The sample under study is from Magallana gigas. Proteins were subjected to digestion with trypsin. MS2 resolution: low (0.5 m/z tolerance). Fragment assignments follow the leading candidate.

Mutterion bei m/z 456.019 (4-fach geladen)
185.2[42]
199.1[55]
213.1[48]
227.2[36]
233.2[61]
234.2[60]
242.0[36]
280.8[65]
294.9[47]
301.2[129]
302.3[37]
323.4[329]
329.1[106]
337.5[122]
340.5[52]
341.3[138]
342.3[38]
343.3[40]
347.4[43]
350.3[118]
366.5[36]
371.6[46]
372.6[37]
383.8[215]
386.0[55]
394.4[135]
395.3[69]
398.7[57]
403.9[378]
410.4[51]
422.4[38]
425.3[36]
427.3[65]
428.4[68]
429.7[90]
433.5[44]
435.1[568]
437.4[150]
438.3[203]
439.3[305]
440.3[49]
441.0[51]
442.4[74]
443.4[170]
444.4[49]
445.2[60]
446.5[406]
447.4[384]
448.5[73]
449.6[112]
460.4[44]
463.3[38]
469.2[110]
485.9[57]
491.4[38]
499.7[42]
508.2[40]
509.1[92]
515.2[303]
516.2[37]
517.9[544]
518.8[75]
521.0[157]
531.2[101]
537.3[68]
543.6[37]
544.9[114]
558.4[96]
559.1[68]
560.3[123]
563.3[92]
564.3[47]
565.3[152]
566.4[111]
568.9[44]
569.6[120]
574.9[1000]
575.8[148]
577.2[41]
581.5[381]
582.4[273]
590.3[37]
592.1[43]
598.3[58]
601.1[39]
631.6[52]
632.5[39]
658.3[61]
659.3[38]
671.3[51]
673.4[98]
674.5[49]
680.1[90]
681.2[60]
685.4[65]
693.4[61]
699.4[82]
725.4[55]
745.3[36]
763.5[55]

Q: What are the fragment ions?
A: y5 (565.3), y6 +K (693.4), y7 2+ +I (403.9), y9 2+ +DI (517.9), y10 3+ +N (383.8), y12 2+ +PI (680.1), b2 +VL (213.1), b3 +H (350.3), b4 +I (463.3), b5 +P (560.3), b6 +I (673.4), b6 2+ (337.5), b7 2+ +N (394.4), y10 2+ or y15 3+ (574.9), b6 isotope (674.5)

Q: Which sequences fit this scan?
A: VLHIPINDIIKPGYTK (very strong)

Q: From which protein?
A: DnaJ homolog subfamily B member 13 (CGI_10006977, K1QF03), residues 257 to 272 (not unique: other genes encoding it, 2).

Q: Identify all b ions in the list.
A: b2, b3, b4, b5, b6 and b7.

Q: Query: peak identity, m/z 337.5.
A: m/z 337.5 is labelled b6 2+, which refers to the first 6 residues (VLHIPI), charge 2+.